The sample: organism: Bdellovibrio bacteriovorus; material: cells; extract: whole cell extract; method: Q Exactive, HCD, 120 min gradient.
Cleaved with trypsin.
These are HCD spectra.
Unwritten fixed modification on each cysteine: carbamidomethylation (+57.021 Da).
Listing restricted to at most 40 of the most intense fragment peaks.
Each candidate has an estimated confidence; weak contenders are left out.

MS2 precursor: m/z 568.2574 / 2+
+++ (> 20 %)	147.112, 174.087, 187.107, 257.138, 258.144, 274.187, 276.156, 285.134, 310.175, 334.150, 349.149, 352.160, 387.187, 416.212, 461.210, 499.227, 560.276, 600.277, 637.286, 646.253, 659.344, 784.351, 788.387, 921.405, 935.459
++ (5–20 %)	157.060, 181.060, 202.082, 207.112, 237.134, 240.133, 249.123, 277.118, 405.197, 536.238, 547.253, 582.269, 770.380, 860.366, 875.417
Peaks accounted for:
147.112 → y1 +K
276.156 → y2 +E
405.197 → y3 +E
536.238 → y4 +M
637.286 → y5 +T
784.351 → y6 +F
921.405 → y7 +H
461.210 → y7^2
352.160 → b3 +DVH
499.227 → b4 +F
600.277 → b5 +T
860.366 → b7 +ME
258.144 → y2-H2O
387.187 → y3-H2O
334.150 → b3-H2O
582.269 → b5-H2O
187.107 → a2
237.134 → int VH
249.123 → int FT
257.138 → int HF-CO
285.134 → int HF
Rank 1: DVHFTMEEK (confidence 0.99)
Modified residues: none | Precursor mass error: -1.2 ppm | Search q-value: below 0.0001 | Precursor neutral mass: 1134.500 Da | Residues whose order the peaks leave open: D1-V2